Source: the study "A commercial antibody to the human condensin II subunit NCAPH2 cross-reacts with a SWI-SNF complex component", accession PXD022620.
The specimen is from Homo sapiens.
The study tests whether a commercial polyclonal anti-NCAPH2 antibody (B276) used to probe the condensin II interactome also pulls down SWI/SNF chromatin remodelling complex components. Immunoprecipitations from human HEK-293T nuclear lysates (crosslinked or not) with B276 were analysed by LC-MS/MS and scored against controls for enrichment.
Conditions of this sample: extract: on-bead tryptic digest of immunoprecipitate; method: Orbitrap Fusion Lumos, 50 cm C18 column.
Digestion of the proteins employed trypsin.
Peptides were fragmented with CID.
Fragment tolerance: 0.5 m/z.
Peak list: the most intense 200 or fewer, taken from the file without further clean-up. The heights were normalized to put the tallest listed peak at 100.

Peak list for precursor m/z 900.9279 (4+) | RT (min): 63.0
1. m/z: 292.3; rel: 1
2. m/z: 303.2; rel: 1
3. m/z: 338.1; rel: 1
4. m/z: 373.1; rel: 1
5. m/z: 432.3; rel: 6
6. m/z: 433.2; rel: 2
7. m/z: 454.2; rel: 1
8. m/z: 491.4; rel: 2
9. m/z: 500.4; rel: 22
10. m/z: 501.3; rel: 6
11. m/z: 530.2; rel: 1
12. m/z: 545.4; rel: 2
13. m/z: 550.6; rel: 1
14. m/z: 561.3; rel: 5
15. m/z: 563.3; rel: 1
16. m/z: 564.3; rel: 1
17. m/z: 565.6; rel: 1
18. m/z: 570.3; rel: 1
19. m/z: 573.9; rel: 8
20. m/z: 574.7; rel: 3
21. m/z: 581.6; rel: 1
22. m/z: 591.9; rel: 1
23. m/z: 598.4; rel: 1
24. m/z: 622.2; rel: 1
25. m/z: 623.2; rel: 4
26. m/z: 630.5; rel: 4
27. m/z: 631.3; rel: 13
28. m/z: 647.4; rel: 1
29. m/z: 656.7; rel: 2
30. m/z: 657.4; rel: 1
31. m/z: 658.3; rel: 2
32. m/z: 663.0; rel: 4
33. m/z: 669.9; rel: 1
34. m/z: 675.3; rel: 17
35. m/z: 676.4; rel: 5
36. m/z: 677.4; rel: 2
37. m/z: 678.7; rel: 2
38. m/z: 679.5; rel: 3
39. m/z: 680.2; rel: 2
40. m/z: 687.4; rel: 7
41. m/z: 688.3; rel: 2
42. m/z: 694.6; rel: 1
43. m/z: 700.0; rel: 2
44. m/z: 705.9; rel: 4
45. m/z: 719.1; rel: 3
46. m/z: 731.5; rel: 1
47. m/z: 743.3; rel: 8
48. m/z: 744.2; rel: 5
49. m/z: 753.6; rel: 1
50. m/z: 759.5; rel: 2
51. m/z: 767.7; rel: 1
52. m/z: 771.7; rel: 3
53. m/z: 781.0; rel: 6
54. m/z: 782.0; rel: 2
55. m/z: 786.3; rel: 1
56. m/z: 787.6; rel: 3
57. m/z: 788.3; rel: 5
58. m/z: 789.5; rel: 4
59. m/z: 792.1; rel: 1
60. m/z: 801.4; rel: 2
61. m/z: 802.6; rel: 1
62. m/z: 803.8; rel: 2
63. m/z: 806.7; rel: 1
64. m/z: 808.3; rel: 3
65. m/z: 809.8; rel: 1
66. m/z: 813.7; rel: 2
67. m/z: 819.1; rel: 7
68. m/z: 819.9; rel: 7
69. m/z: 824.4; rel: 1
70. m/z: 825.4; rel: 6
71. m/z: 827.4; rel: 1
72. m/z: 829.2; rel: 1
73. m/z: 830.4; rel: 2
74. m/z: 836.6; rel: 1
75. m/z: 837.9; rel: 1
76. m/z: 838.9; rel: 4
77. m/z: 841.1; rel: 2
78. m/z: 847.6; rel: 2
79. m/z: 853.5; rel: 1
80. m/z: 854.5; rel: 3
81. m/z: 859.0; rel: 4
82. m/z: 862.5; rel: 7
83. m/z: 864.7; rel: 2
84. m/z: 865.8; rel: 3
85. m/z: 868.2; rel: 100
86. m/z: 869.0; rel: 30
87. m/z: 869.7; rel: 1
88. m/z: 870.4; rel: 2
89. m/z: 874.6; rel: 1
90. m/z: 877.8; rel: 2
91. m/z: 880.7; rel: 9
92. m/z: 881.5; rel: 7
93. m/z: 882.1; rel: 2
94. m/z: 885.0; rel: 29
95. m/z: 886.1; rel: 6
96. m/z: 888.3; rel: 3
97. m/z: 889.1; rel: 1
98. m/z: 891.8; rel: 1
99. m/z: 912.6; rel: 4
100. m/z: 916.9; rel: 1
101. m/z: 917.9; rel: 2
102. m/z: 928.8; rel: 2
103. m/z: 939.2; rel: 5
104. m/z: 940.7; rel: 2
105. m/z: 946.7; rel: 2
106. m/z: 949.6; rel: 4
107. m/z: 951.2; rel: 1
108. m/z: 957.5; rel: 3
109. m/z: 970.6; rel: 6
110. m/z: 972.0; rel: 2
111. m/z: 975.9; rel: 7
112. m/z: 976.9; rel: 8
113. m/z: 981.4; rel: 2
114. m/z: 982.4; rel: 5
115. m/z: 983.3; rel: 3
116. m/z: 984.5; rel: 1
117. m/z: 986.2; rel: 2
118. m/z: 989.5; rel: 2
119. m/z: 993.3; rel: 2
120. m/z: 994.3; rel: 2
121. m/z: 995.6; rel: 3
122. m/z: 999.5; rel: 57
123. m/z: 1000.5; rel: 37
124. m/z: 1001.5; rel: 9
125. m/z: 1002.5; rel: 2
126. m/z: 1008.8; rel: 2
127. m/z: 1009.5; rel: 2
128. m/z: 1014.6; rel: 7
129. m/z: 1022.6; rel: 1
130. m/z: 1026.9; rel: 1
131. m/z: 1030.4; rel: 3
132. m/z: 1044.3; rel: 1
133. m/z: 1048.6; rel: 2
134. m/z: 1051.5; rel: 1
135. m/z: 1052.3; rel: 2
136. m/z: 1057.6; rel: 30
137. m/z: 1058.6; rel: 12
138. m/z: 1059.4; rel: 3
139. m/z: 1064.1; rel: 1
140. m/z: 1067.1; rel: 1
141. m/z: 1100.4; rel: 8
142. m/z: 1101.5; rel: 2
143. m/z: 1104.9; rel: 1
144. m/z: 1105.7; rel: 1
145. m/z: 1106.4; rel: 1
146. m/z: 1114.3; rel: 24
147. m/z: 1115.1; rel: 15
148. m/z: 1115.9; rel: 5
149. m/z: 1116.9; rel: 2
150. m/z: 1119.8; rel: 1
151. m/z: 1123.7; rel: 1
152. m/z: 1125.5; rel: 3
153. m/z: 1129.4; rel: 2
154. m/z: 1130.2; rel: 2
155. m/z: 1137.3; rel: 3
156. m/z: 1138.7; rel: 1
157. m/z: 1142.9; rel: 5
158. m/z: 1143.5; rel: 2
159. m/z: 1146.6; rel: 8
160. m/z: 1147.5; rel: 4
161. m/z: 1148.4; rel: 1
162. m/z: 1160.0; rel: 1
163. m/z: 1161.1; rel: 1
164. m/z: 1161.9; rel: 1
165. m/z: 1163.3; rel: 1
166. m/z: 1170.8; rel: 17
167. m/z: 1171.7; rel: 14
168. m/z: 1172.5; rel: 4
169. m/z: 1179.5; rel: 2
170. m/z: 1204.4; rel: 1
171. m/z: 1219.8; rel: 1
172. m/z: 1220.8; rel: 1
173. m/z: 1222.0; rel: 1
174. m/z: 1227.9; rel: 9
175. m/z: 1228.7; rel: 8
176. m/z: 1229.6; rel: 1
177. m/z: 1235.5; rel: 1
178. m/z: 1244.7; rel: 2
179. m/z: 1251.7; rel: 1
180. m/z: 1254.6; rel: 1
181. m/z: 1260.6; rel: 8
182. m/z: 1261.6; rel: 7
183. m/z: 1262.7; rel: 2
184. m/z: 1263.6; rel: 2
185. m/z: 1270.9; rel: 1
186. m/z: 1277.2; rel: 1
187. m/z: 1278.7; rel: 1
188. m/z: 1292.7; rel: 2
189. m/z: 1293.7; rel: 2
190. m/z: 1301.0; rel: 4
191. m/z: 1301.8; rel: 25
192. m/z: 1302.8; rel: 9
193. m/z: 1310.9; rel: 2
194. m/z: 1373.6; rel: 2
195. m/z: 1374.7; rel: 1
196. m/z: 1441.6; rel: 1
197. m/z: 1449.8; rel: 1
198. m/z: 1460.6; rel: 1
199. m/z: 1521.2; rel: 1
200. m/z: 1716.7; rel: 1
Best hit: ADAQQNKFNKDQQSAFYEILNM[Oxidation]PNLNEEQR with an M+1 precursor
Posterior probability: 0.30
Other possibilities: ADAQQNKFNKDQQSAFYEILN[Deamidated]M[Oxidation]PNLNEEQR (0.15); ADAQQNKFNKDQQSAFYEILNM[Oxidation]PN[Deamidated]LNEEQR (0.10); ADAQQN[Deamidated]KFNKDQQSAFYEILNM[Oxidation]PNLNEEQR (0.10)
Marked peaks for the leading candidate: {"432.3": "y3", "561.3": "y4", "675.3": "y5", "999.5": "y8", "1146.6": "y9", "1057.6": "b18²⁺", "1114.3": "b19²⁺", "743.3": "b19³⁺", "868.2": "b22³⁺", "500.4": "y8²⁺ or b9-H2O²⁺", "631.3": "b11²⁺ or y10²⁺", "1170.8": "y19²⁺ or b20²⁺", "1227.9": "b21²⁺ or y20²⁺", "433.2": "y3 13C", "676.4": "y5 13C", "1000.5": "y8 13C", "1147.5": "y9 13C"}